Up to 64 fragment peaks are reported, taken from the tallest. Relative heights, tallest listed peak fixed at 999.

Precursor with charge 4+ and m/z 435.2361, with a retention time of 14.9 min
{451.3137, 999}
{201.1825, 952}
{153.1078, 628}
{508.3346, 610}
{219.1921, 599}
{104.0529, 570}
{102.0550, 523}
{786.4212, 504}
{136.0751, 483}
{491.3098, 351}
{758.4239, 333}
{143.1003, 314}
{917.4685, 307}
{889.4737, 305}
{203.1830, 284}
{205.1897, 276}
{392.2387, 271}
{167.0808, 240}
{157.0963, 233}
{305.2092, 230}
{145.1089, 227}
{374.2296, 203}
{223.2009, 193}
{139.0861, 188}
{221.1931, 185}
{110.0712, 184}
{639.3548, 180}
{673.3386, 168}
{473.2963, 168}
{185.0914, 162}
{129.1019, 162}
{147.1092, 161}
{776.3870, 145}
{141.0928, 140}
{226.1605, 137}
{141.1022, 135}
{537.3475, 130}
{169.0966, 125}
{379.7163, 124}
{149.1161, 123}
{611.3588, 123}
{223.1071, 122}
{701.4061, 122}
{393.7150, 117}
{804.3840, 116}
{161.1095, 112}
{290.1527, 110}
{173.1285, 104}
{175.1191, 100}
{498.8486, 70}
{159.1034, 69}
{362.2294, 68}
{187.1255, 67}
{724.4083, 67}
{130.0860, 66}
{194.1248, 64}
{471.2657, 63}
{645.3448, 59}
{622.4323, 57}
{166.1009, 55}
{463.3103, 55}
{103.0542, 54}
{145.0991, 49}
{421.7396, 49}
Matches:
1) ISNRPAFMPSEGK[iTRAQ8plex] (50%)
2) LSNRPAFMPSEGK[iTRAQ8plex] (50%)
Matched peaks (best match):
- y1, 451.31
- y1^2, 226.16
- y2, 508.33
- y4, 724.41
- b4, 471.27
- b6, 639.35
- b7, 786.42
- b7^2, 393.72
- b8, 917.47
- y2-NH3, 491.31
- a2, 173.13
- a6, 611.36
- a7, 758.42
- immonium E, 102.06
- immonium M, 104.05
- tag ion, 305.21

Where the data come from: enzyme=trypsin. Instrument used: Q Exactive.